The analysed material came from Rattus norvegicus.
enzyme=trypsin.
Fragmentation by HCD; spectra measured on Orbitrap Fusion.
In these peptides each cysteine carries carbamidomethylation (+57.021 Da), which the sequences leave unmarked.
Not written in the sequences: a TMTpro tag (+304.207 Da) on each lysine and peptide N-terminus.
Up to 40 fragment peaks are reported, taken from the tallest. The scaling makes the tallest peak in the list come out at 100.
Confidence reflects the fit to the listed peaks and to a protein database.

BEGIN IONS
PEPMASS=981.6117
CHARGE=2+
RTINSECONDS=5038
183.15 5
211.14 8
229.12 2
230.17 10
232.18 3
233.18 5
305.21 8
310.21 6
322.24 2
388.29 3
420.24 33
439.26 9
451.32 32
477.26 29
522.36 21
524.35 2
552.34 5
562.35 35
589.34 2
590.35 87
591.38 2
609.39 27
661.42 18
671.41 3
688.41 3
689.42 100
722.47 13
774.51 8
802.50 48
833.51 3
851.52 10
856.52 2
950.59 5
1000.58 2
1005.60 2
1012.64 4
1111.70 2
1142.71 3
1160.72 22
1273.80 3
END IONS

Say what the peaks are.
{"internal IP-CO": 183.15, "internal IP": 211.14, "internal VE": 229.12, "tag ion": 305.21, "internal VIP": 310.21, "b1": 420.24, "internal PLVE": 439.26, "y1": 451.32, "b2": 477.26, "y2": 522.36, "internal PLVEL": 552.34, "a3": 562.35, "b3": 590.35, "y3-H2O": 591.38, "y3": 609.39, "a4": 661.42, "b4-H2O": 671.41, "b4": 689.42, "y4": 722.47, "a5": 774.51, "b5": 802.50, "y5-H2O": 833.51, "y5": 851.52, "y6": 950.59, "b7": 1012.64, "b8": 1111.70, "y8-H2O": 1142.71, "y8": 1160.72, "y9": 1273.80}

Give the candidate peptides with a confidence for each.
DGLVIPLVELSAK
Confidence: near certain